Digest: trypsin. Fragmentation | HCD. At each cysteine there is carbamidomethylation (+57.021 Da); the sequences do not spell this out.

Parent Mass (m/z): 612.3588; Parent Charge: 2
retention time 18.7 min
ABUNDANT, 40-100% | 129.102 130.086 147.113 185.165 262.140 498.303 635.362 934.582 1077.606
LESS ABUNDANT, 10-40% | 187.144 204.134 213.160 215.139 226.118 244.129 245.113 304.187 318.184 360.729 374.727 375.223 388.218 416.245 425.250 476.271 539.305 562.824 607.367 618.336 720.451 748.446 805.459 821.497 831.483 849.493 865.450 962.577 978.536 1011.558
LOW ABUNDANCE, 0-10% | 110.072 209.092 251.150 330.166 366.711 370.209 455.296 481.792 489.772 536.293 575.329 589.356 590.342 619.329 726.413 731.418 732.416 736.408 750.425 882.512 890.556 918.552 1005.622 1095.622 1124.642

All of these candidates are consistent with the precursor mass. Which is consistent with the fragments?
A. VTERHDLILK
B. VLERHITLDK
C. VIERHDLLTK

Candidate B.

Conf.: very strong
Fragment matches:
m/z 262.140: y2
m/z 147.113: y1
m/z 129.102: y1-H2O
m/z 130.086: y1-NH3
m/z 635.362: b5
m/z 185.165: a2
m/z 1077.606: b9
m/z 934.582: a8
m/z 498.303: b4
m/z 416.245: b7-H2O++
m/z 720.451: a6
m/z 476.271: y4
m/z 425.250: b7++
m/z 375.223: y3
m/z 748.446: b6
m/z 849.493: b7
m/z 831.483: b7-H2O
m/z 213.160: b2
m/z 244.129: y2-H2O
m/z 962.577: b8
m/z 187.144: internal IT-CO
m/z 215.139: internal IT
m/z 374.727: b6++
m/z 539.305: b9++
m/z 318.184: b5++
m/z 245.113: y2-NH3
m/z 821.497: a7
m/z 618.336: b5-NH3
m/z 607.367: a5
m/z 1011.558: y8
m/z 562.824: y9++
m/z 330.166: internal TLD
m/z 481.792: b8++
m/z 589.356: y5
m/z 251.150: internal HI
m/z 726.413: y6
m/z 1124.642: y9
m/z 110.072: imm. H
m/z 731.418: b6-NH3
m/z 536.293: internal LERH
m/z 882.512: y7